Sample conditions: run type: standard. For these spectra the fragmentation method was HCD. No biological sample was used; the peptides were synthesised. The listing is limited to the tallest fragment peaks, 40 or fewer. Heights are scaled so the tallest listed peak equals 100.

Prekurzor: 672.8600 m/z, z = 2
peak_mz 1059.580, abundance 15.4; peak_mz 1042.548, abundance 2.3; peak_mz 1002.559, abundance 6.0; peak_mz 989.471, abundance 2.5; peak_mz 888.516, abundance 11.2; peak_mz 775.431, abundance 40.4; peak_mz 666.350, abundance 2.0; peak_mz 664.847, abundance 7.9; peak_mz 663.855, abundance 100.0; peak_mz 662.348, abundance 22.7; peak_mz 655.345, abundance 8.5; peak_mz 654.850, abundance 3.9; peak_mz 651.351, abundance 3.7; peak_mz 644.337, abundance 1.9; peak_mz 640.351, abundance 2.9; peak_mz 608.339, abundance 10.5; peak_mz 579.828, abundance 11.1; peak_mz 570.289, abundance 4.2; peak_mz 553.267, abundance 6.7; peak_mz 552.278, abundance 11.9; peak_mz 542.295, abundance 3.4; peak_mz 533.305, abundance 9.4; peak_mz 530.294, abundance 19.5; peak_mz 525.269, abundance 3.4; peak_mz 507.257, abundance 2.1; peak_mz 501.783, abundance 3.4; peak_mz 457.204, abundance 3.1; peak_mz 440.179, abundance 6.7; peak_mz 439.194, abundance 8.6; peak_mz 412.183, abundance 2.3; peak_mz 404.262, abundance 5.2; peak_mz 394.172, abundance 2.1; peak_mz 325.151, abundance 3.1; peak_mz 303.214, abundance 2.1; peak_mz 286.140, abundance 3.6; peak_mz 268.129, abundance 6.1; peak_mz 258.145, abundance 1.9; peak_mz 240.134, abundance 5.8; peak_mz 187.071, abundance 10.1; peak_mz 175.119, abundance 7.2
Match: EGVGNILEETKR - near certain, 99%
Modifications: none
Intensity explained: 88%
Precursor neutral mass: 1343.705 Da
Order not shown by the fragments: none
Peaks accounted for: p-H2O++ at 663.86; y6 at 775.43; y5 at 662.35; y9++ at 530.29; y9 at 1059.58; b6-H2O at 552.28; y7 at 888.52; y10++ at 579.83; y11++ at 608.34; b2 at 187.07; y4 at 533.31; b5-H2O at 439.19; y1 at 175.12; b6-NH3 at 553.27; b5-NH3 at 440.18; b3-H2O at 268.13; y8 at 1002.56; y3 at 404.26; b6 at 570.29; b3 at 286.14; y8++ at 501.78; a6 at 542.30; b4-H2O at 325.15; b5 at 457.20; y9-NH3 at 1042.55; y2 at 303.21; b7-NH3 at 666.35; y5-H2O at 644.34; a3 at 258.15